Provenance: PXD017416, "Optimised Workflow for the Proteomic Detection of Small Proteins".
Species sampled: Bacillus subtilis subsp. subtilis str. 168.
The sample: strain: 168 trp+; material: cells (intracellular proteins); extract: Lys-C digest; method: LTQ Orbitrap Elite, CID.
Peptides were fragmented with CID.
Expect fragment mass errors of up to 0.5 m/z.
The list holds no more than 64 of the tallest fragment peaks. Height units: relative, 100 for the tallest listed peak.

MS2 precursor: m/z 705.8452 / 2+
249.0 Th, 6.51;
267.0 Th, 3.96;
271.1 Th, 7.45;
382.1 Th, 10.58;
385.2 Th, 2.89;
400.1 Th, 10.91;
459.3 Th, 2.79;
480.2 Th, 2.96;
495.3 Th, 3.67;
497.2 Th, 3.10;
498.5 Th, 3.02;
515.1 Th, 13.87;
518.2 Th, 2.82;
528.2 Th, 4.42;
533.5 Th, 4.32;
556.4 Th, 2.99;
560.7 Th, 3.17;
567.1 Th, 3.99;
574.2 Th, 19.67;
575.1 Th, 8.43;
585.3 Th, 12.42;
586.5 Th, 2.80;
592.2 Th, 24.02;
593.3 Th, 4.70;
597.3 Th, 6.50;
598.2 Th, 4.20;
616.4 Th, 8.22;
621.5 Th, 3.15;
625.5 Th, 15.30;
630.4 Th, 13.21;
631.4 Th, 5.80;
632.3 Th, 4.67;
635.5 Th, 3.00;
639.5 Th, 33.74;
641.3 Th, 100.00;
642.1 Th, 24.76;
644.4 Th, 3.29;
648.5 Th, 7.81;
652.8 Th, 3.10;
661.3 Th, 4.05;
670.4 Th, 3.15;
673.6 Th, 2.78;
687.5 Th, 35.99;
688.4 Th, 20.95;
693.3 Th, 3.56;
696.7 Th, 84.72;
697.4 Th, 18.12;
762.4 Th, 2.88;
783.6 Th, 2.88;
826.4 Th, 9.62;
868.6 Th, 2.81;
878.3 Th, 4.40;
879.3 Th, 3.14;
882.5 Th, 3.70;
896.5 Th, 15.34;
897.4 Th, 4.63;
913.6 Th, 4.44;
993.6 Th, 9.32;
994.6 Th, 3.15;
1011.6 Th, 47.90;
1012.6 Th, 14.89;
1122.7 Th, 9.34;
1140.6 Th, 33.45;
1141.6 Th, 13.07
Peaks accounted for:
271.1: y(2) +HD
400.1: y(3) +E
515.1: y(4) +D
826.4: y(7) +PTI
641.3: y(11)^2
385.2: b(3) +EVR
585.3: b(5) +LS
896.5: b(8) +PTI
1011.6: b(9) +D
1140.6: b(10) +E
639.5: b(11)^2 +H
382.1: y(3)-18
480.2: b(4)-18
993.6: b(9)-18
1122.7: b(10)-18
696.7: parent-18^2
586.5: b(5)+i
897.4: b(8)+i
1012.6: b(9)+i
1141.6: b(10)+i
Candidate sequences:
  EVRLSPTIDEHD (near certain)
Modifications: none
Share of listed intensity explained: 58%
Backbone bonds with an ion: 7 of 11
Source protein: Translation initiation factor IF-3 (infC, P55872)
Location: 88-99
Peptide ends: one end was not made by the enzyme